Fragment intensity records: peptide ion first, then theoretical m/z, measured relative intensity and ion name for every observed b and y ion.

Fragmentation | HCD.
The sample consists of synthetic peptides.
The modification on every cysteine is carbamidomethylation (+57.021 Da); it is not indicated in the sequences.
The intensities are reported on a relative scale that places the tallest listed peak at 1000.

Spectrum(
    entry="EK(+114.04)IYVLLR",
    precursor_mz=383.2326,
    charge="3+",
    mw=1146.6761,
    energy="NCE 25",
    msms=[
    (401.287, 1000, "y3"),
    (500.355, 510, "y4"),
    (288.203, 410, "y2"),
    (663.419, 210, "y5"),
    (175.119, 160, "y1"),
    (648.335, 130, "b4"),
    (485.272, 110, "b3"),
    (372.188, 90, "b2"),
    (201.147, 60, "y3++"),
    (776.503, 60, "y6"),
    (747.404, 40, "b5")
]
)

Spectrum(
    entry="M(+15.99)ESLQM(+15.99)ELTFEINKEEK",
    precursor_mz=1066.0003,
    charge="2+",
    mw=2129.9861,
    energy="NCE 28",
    msms=[
    (1137.579, 1000, "y9"),
    (927.961, 689, "y15++"),
    (647.336, 621, "y5"),
    (277.085, 586, "b2"),
    (1526.741, 586, "y12"),
    (1250.663, 552, "y10"),
    (889.463, 517, "y7"),
    (1036.531, 483, "y8"),
    (760.420, 448, "y6"),
    (1379.705, 448, "y11"),
    (364.117, 379, "b3"),
    (605.260, 345, "b5"),
    (1654.799, 310, "y13"),
    (884.445, 241, "y14++"),
    (405.198, 207, "y3"),
    (147.113, 172, "y1"),
    (994.422, 172, "b8"),
    (276.155, 138, "y2"),
    (827.903, 138, "y13++"),
    (992.948, 138, "b16++"),
    (1095.470, 138, "b9")
]
)

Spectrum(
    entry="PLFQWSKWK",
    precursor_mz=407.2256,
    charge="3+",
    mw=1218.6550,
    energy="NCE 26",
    msms=[
    (505.266, 1000, "y7++"),
    (561.808, 850, "y8++"),
    (734.398, 820, "y5"),
    (548.319, 650, "y4"),
    (211.144, 420, "b2"),
    (333.192, 360, "y2"),
    (862.457, 330, "y6"),
    (486.271, 280, "b4"),
    (461.287, 200, "y3"),
    (147.113, 170, "y1"),
    (358.213, 160, "b3"),
    (431.732, 160, "y6++"),
    (1009.525, 80, "y7"),
    (274.663, 60, "y4++"),
    (367.703, 50, "y5++"),
    (672.350, 50, "b5"),
    (887.477, 40, "b7"),
    (537.282, 30, "b8++"),
    (759.382, 30, "b6")
]
)

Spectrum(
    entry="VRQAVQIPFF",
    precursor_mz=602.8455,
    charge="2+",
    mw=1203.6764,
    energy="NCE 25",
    msms=[
    (795.484, 1000, "b7"),
    (410.207, 680, "y3"),
    (682.399, 140, "b6"),
    (398.245, 80, "b7++"),
    (446.772, 80, "b8++"),
    (313.155, 60, "y2"),
    (523.292, 60, "y4"),
    (554.341, 60, "b5"),
    (166.086, 50, "y1"),
    (1039.605, 50, "b9"),
    (341.703, 40, "b6++"),
    (520.306, 20, "b9++"),
    (455.272, 10, "b4")
]
)

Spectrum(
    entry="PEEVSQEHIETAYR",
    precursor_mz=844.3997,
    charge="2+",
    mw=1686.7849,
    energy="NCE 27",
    msms=[
    (1233.586, 1000, "y10"),
    (356.145, 667, "b3"),
    (639.310, 444, "y5"),
    (731.352, 444, "y12++"),
    (889.453, 444, "y7"),
    (1018.495, 444, "y8"),
    (227.103, 333, "b2"),
    (455.214, 333, "b4"),
    (510.267, 222, "y4"),
    (617.297, 222, "y10++"),
    (666.831, 222, "y11++"),
    (752.394, 222, "y6"),
    (795.873, 222, "y13++"),
    (1146.554, 222, "y9"),
    (1332.654, 222, "y11"),
    (175.119, 111, "y1"),
    (936.406, 111, "b8"),
    (1049.490, 111, "b9"),
    (1461.697, 111, "y12")
]
)

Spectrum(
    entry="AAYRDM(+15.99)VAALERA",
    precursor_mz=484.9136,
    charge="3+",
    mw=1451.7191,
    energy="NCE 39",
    msms=[
    (559.320, 1000, "y5"),
    (488.283, 630, "y4"),
    (630.357, 480, "y6"),
    (724.308, 320, "b6"),
    (143.081, 240, "b2"),
    (246.156, 230, "y2"),
    (577.273, 230, "b5"),
    (375.199, 220, "y3"),
    (655.830, 110, "y11++"),
    (823.377, 80, "b7"),
    (729.425, 60, "y7"),
    (289.140, 50, "b5++"),
    (462.246, 40, "b4"),
    (691.348, 40, "y12++"),
    (574.298, 20, "y10++"),
    (894.414, 20, "b8"),
    (244.645, 10, "y4++"),
    (412.192, 10, "b7++")
]
)

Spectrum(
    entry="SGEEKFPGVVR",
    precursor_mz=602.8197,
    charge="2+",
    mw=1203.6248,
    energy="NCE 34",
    msms=[
    (527.330, 1000, "y5"),
    (674.398, 650, "y6"),
    (802.493, 290, "y7"),
    (274.103, 190, "b3"),
    (175.119, 160, "y1"),
    (678.309, 130, "b6"),
    (145.061, 120, "b2"),
    (931.536, 120, "y8"),
    (403.146, 110, "b4"),
    (430.277, 50, "y4"),
    (559.304, 50, "y10++"),
    (531.241, 40, "b5"),
    (832.384, 40, "b8"),
    (274.187, 30, "y2"),
    (401.750, 30, "y7++"),
    (264.169, 20, "y5++"),
    (466.272, 20, "y8++"),
    (530.793, 20, "y9++"),
    (1060.579, 20, "y9")
]
)